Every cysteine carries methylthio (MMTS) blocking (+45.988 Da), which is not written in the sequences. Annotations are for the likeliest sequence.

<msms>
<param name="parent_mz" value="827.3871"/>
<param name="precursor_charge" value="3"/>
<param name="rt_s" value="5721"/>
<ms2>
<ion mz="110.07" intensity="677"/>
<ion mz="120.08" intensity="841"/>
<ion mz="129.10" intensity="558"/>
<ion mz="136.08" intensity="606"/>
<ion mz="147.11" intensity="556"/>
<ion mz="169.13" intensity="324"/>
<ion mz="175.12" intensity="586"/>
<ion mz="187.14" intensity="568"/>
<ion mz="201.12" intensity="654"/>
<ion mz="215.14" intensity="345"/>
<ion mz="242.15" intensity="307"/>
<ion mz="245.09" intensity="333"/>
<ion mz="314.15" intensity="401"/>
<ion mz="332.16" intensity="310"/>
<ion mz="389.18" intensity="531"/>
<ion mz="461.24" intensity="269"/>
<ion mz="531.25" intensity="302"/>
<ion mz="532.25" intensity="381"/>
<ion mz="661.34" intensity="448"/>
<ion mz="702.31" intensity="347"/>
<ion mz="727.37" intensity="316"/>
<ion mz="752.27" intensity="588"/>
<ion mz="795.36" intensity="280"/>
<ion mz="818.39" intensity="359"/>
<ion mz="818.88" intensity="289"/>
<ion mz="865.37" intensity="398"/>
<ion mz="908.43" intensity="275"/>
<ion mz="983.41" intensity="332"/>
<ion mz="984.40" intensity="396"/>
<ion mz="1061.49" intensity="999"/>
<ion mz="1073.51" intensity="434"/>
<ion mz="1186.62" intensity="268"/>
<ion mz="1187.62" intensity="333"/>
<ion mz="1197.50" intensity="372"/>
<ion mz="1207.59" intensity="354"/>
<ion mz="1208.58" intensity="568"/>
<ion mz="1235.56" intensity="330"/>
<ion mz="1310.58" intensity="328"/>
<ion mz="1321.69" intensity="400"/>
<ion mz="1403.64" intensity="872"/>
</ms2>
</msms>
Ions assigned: y10 = 1061.49; y14 = 1403.64; imm. Y = 136.08; y7 = 752.27; y1 = 175.12; int PYQ = 389.18; b3-H2O = 314.15; y8 = 865.37; y5 = 532.25; y14 2+ = 702.31; y12 = 1235.56; b3 = 332.16; y10 2+ = 531.25
Leading candidate: VMTIPYQPM[Oxidation]PASSPVICAGGQDR
Estimated probability: 85%
Also possible: other (confidence 15%)
Modifications: oxidation on M9
Calculated mass: 2479.1368 Da
Precursor error: +1.1 ppm
Matched intensity: 37%
Bond coverage: 8 of 22
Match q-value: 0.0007
Protein match: Poly(rC) binding protein 1 (Pcbp1, A0A8I6AH91)
Protein positions: 178-200
Observed mass: 2479.139 Da
Stretches of unproven order: V1-T3, I4-M9, P10-A11, P14-V15, C17-A18, G19-D22

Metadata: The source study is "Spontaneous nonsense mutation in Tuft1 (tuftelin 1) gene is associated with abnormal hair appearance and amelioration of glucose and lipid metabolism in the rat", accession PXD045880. Sample organism: Rattus norvegicus. Sample conditions: strain: BXH6 recombinant inbred; material: liver; genotype: wild type. Protease: trypsin. Instrument: Orbitrap Exploris 480; fragmentation: HCD.